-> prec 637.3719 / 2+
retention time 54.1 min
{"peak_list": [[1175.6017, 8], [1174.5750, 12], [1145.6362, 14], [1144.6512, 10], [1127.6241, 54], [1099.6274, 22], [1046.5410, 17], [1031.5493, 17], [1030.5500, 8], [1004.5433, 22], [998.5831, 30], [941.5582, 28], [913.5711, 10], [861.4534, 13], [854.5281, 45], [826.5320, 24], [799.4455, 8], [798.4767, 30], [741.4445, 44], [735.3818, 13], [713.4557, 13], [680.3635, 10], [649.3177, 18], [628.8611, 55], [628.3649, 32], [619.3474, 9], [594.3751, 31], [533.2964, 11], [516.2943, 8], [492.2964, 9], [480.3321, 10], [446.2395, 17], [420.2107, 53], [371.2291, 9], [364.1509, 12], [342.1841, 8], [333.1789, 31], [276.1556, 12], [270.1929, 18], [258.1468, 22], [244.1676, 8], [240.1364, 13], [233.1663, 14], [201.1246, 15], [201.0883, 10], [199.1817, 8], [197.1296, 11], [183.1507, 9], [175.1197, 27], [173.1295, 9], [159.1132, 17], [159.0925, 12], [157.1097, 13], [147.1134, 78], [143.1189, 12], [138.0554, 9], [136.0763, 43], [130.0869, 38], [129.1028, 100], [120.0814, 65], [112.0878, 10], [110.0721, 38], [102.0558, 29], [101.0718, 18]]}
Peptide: RLPLNFLSGEK (99%)
Explained intensity: 64% | Backbone bonds with an ion: 8 of 10 | Source protein: N-alpha-acetyltransferase 15, NatA auxiliary subunit (NAA15, Q9BXJ9)
Labelled peaks: 129.1028: y1-H2O | 147.1134: y1 | 120.0814: imm F | 628.8611: precursor-NH3^2 | 1127.6241: b10 | 420.2107: y4 | 854.5281: b7 | 741.4445: b6 | 130.0869: y1-NH3 | 628.3649: precursor-H2O^2 | 333.1789: y3 | 594.3751: b5 | 998.5831: b9 | 102.0558: imm E | 941.5582: b8 | 826.5320: a7 | 1099.6274: y10-H2O | 1004.5433: y9 | 258.1468: y2-H2O | 270.1929: b2 | 201.1246: LS internal | 276.1556: y2 | 533.2964: y5 | 480.3321: b4 | 913.5711: a8 | 112.0878: imm R-NH3 | 680.3635: y6 | 371.2291: b6^2 | 173.1295: LS-CO internal

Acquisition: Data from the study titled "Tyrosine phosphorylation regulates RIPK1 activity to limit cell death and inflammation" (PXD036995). Sample organism: Homo sapiens. Sample conditions: strain: HEK293T; material: cells; genotype: overexpression of Flag-tagged human RIPK1; treatment: anti-Flag pull-down of Flag-RIPK1; extract: anti-Flag immunoprecipitate, in-gel tryptic digest. The proteins underwent trypsin digestion. Precursors were fragmented using HCD; instrument: Orbitrap Fusion.